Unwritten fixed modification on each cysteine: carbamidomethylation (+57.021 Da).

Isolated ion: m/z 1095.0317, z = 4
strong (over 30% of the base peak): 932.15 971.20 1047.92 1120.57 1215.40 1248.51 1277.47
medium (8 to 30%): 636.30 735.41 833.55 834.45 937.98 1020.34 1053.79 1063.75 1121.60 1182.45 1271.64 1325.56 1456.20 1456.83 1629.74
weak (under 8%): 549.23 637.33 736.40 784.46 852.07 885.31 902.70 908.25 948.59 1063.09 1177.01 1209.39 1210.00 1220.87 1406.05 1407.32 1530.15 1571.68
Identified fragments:
- 549.23: y5
- 636.30: y6
- 637.33: y6 M+1
- 735.41: y7
- 736.40: y7 M+1
- 833.55: b6
- 834.45: y8
- 885.31: b23+++
- 948.59: y9
- 971.20: b26+++
- 1053.79: b28+++
- 1120.57: y11
- 1215.40: b33+++
- 1220.87: y35+++
- 1456.20: b26++
- 1629.74: b29++
Best match: LWDFRDPSIHSVNVFQGHTDTVTSAVFTVGDNVVSGSDDR
P(correct): 0.90
Lower-ranked matches: none
Theoretical neutral mass: 4376.0734 Da
Matched intensity: 38%

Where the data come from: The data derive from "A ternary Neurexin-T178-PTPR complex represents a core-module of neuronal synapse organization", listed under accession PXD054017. Organisms in this study: Mus musculus and Rattus norvegicus. Experimental condition: material: brain membrane fraction; treatment: affinity purification with anti-NRX1-3; method: Orbitrap Elite, CID top10. Enzyme used for proteolysis: trypsin. Fragmentation | CID. MS2 resolution: low (0.5 m/z tolerance).